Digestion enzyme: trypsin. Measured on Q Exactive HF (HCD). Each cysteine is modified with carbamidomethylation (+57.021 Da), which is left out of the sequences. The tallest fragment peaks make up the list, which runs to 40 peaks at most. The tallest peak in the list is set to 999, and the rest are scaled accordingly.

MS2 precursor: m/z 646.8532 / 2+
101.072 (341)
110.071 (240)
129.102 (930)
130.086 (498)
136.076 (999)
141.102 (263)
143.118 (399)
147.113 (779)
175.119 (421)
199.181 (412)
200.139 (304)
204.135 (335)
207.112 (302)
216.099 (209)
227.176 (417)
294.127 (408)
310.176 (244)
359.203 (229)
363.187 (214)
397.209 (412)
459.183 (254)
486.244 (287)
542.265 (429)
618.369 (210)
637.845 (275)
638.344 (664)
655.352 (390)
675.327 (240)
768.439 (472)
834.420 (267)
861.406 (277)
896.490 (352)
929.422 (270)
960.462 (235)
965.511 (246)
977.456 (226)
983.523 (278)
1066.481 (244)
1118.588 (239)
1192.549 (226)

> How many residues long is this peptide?
Residue count: 10.

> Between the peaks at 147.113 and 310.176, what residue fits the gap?
Difference 163.063, in line with tyrosine (Y) (residue mass 163.063).

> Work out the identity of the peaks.
y1 +K 147.113; y2 +Y 310.176; y3 +S 397.209; y5 +IQ 638.344; b4 542.265; b5 +I 655.352; b6 +I 768.439; b7 +Q 896.490; b8 +S 983.523; y1-H2O 129.102; y1-NH3 130.086; b8-H2O 965.511; a1 101.072; prec-H2O^2 637.845; internal II-CO 199.181; internal QS 216.099; internal II 227.176; imm Y 136.076

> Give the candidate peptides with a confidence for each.
QRQEIIQSYK (confident, 99%)